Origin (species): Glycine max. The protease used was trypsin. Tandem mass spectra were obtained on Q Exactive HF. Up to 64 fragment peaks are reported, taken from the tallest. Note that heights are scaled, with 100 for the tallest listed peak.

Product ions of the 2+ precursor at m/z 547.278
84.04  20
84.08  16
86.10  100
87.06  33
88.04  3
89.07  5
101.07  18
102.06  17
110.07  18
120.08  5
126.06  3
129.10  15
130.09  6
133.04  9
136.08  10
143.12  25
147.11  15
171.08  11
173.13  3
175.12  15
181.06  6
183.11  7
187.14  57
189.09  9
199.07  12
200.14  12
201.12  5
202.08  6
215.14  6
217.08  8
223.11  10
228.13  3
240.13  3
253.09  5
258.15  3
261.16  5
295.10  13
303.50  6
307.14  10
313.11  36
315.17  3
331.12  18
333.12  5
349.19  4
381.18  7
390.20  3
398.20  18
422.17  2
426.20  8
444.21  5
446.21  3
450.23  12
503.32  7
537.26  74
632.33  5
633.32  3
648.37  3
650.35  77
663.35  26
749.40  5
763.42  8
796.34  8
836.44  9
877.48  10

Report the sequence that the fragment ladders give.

At charge 2+, a precursor m/z of 547.278 gives a neutral mass of 1092.541 Da.

The y series is read from the C-terminus and starts from water plus a proton (19.018):
y1 175.12: +156.10 = R
y3 349.19: +174.07 = maybe S + S
y4 450.23: +101.04 = T
y5 537.26: +87.03 = S
y6 650.35: +113.09 = L/I
y7 763.42: +113.07 = L/I
y8 877.48: +114.06 = N
Difference between MH+ and the last y ion: 216.07 = tentatively D + T, or E + S, order unknown

b series, N-terminal residue first, counted from a proton (1.007):
b2 217.08: +216.07 = tentatively D + T, or E + S, order unknown
b3 331.12: +114.04 = N
b4 444.21: +113.09 = L/I

These singly charged ions give only part of the sequence: (216.07 Da)NLLST(174.07 Da)R. L = Leu or Ile.

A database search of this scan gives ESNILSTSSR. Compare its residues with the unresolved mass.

ES accounts for the 216.07 gap (calc. 216.075).
SS accounts for the 174.07 gap (calc. 174.064).
The peptide's calculated mass is 1092.541 Da.

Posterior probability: 0.99
Fragment assignments: imm(E-18) = 84.04 | imm(L/I) = 86.10 | imm(N) = 87.06 | a1 = 102.06 | int. LS-28 = 173.13 | y1 = 175.12 | int. LS-18 = 183.11 | a2 = 189.09 | b2-18 = 199.07 | int. NI-28 = 200.14 | int. LS = 201.12 | int. SN = 202.08 | b2 = 217.08 | int. NI = 228.13 | b3-18 = 313.11 | int. SNI = 315.17 | b3 = 331.12 | y3 = 349.19 | b4-18 = 426.20 | b4 = 444.21 | y4 = 450.23 | y5 = 537.26 | y6-18 = 632.33 | y6-17 = 633.32 | y6 = 650.35 | y7 = 763.42 | y8 = 877.48